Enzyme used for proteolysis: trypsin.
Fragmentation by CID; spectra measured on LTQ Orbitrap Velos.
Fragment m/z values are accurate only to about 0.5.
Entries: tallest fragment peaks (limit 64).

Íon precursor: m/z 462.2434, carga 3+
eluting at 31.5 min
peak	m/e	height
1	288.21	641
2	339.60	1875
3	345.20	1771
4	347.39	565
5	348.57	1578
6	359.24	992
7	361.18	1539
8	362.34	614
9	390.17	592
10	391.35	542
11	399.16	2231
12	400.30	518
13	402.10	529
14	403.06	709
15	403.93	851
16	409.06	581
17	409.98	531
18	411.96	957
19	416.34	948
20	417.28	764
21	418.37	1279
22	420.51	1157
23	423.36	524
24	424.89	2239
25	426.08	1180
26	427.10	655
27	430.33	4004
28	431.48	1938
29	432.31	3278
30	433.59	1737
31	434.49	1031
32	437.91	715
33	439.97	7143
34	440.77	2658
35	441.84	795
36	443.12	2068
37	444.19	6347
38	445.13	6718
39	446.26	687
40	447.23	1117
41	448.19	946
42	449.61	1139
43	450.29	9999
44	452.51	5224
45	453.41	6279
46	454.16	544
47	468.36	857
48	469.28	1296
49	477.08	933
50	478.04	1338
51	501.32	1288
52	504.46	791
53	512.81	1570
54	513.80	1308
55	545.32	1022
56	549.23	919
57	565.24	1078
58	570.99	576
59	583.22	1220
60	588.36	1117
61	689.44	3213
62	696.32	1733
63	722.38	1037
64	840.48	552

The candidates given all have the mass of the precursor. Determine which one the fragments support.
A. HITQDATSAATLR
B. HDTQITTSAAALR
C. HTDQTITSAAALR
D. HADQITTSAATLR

C: HTDQTITSAAALR.

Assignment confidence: 99%
Interpreted peaks: 288.21 y2, 345.20 y7²⁺, 359.24 y3, 399.16 b7²⁺, 402.10 y8²⁺, 430.33 y4, 452.51 y9²⁺, 501.32 y5, 549.23 b11²⁺, 583.22 b5, 588.36 y6, 689.44 y7, 696.32 b6